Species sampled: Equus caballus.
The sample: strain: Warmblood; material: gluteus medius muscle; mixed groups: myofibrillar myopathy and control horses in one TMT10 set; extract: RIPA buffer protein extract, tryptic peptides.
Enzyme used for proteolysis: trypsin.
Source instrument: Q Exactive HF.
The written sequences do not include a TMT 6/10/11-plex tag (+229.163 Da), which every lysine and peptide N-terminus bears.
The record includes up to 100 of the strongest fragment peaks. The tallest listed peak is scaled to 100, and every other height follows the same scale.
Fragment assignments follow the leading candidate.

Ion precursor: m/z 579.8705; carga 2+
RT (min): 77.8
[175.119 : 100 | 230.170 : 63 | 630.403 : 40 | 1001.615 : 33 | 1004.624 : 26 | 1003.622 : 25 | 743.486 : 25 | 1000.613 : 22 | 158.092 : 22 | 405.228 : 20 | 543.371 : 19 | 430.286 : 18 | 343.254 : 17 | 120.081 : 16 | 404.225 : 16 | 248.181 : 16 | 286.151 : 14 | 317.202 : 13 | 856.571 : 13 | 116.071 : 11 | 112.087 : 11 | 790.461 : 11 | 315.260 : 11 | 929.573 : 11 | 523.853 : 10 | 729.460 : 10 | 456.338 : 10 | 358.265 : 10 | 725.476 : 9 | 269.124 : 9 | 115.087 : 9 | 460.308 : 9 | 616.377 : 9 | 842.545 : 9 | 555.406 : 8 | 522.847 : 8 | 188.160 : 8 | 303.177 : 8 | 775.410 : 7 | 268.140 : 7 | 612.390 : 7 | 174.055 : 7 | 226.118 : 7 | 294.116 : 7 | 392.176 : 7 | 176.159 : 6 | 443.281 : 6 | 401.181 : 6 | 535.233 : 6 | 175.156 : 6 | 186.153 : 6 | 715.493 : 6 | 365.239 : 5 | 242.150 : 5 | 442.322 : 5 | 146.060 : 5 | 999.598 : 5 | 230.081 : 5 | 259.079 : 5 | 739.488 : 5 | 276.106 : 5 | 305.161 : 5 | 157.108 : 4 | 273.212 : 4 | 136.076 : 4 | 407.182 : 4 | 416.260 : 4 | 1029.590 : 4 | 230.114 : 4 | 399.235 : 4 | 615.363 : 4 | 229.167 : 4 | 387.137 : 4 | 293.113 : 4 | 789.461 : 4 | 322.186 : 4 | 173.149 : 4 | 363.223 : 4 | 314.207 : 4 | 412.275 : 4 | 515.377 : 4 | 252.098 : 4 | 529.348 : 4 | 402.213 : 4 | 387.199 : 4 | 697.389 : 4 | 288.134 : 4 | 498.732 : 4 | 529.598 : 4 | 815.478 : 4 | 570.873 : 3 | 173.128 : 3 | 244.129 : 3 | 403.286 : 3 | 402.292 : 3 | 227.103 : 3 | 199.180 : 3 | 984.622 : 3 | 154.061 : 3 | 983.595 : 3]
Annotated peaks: imm(R-NH3) 112.09, y1-H2O 157.11, y1-NH3 158.09, y1 175.12, whole tag 230.17, y2-NH3 286.15, y2 303.18, int LLS 314.21, b1 317.20, y6^2 365.24, y3-NH3 399.24, a2 402.29, b2-H2O 412.28, y3 416.26, b2 430.29, a3 515.38, y4 529.35, b3 543.37, parent-H2O^2 570.87, b4-H2O 612.39, y5 616.38, b4 630.40, a5 715.49, b5-H2O 725.48, y6 729.46, b5 743.49, y7 842.55, b6 856.57, b7 984.62
Hits:
1. SLLSILQR (near certain, 99%)
PTMs: only the fixed ones
Elemental formula: C49[13C]4H96N13[15N]O14
Calculated mass: 1157.7335 Da
Backbone bonds with an ion: 7 of 7
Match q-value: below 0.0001
From protein: E3 ubiquitin-protein ligase HUWE1 (HUWE1, A0A3Q2HWQ7)
Residues: 3279-3286
Species: Equus caballus
Neutral mass: 1157.726 Da